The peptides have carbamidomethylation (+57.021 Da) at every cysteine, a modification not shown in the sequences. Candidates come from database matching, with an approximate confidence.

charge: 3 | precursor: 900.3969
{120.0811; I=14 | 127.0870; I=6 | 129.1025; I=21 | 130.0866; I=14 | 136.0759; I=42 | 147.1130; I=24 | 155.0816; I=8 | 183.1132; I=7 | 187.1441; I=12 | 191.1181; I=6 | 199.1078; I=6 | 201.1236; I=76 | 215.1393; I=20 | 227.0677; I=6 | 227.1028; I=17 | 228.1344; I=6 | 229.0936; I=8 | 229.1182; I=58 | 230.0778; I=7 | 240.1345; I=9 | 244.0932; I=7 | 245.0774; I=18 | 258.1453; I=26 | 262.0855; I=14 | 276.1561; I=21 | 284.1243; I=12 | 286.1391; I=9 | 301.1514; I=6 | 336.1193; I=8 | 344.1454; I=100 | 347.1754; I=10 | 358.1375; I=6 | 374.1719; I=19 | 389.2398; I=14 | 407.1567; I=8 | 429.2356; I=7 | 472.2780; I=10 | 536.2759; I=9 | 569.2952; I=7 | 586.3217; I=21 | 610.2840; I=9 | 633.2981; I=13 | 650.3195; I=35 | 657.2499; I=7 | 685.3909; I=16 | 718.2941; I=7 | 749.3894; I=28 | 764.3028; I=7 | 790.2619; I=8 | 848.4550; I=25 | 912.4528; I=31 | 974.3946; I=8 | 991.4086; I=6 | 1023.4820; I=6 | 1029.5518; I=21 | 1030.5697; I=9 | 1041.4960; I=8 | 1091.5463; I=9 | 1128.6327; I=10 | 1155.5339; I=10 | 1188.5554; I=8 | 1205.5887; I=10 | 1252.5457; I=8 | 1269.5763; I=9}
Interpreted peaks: {"immonium F": 120.08, "internal-GP-CO": 127.09, "y1-H2O": 129.10, "y1-NH3": 130.09, "immonium Y": 136.08, "y1": 147.11, "internal-GP": 155.08, "a2": 201.12, "internal-ED-H2O": 227.07, "internal-LN": 228.13, "internal-NN": 229.09, "b2": 229.12, "internal-NE": 244.09, "internal-ED": 245.08, "y2-H2O": 258.15, "internal-NM[Oxidation]": 262.09, "y2": 276.16, "internal-DLG": 286.14, "internal-GYD": 336.12, "b3": 344.15, "internal-NNE": 358.14, "y3": 389.24, "internal-NEY": 407.16, "y4-CH4SO": 472.28, "y4": 536.28, "y5-CH4SO": 586.32, "y5-NH3": 633.30, "y5": 650.32, "y6-CH4SO": 685.39, "y6": 749.39, "b7": 764.30, "y7-CH4SO": 848.46, "y7": 912.45, "y8-H2O": 1023.48, "y8": 1041.50, "y9": 1155.53, "y10-CH4SO": 1205.59, "y10-NH3": 1252.55, "y10": 1269.58}
Peptide: VEDLGPEFGYDALNNEYVNM[Oxidation]IEK plus an aluminium ion in place of three protons (+23.958 Da), site not determined (prob. 90%)

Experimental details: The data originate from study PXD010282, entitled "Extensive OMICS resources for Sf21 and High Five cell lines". The study covers Spodoptera frugiperda and Trichoplusia ni. Conditions of this sample: strain: Sf21; material: cells; extract: tryptic peptides, high pH reversed-phase prefractionated; method: MaxQuant Andromeda peak list, HCD FTMS. Proteins were subjected to digestion with trypsin. Charge deconvolution was applied to those fragments whose charge was readable.